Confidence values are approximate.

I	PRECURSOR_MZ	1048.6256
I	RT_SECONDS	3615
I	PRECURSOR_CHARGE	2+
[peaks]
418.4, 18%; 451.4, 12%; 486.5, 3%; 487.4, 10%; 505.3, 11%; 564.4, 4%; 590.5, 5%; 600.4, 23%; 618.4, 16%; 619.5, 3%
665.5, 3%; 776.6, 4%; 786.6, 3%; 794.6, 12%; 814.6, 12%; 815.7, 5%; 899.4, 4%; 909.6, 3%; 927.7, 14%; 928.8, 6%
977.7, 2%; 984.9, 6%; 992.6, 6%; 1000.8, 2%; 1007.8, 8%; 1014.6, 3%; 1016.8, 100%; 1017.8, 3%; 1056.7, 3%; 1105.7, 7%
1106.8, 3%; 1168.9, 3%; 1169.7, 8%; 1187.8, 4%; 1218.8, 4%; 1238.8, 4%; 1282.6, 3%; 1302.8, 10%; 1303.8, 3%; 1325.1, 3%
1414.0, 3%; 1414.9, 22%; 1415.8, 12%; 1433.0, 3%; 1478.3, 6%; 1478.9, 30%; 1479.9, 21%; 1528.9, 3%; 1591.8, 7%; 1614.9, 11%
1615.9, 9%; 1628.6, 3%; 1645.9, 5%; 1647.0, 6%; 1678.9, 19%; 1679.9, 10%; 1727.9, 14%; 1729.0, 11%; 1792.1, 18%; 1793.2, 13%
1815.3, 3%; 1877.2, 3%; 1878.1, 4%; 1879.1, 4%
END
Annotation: 451.4 y1, 564.4 y2, 665.5 y3, 794.6 y4, 1056.7 y6, 1169.7 y7, 1282.6 y8, 1478.9 y10, 1678.9 y12, 418.4 b1, 505.3 b2, 618.4 b3, 814.6 b5, 927.7 b6, 1187.8 b8, 1302.8 b9, 1645.9 b12, 776.6 y4-H2O, 487.4 b2-H2O, 600.4 b3-H2O, 1414.9 b10-NH3, 590.5 a3, 786.6 a5, 619.5 b3 isotope, 815.7 b5 isotope, 928.8 b6 isotope, 1303.8 b9 isotope, 1415.8 b10-NH3 isotope, 1479.9 y10 isotope, 1647.0 b12 isotope, 1679.9 y12 isotope
Proposed sequence: [+304.2054]-ISLPVILM[+15.9949]DETLK[+304.2054]
Confidence in the match: very strong
Next best: none close
PTMs: an iTRAQ 8-plex tag on the N-terminus, oxidation on M8 and an iTRAQ 8-plex tag on K13; Elemental formula: C81[13C]14H166N20[15N]2O27S; Theoretical neutral mass: 2095.2424 Da; Error: -2.7 ppm; Share of listed intensity explained: 53%; Bonds covered: 11 of 12; Neutral mass: 2095.237 Da; Order taken from the database: P4-V5

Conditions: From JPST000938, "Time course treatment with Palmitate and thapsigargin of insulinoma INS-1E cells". The sample material stems from Rattus rattus. Sample details: material: INS-1E insulinoma cells; strain: INS-1E. The protease used was trypsin. Spectra were acquired by CID fragmentation; the instrument was LTQ Orbitrap Velos. MS2 resolution: low (0.5 m/z tolerance).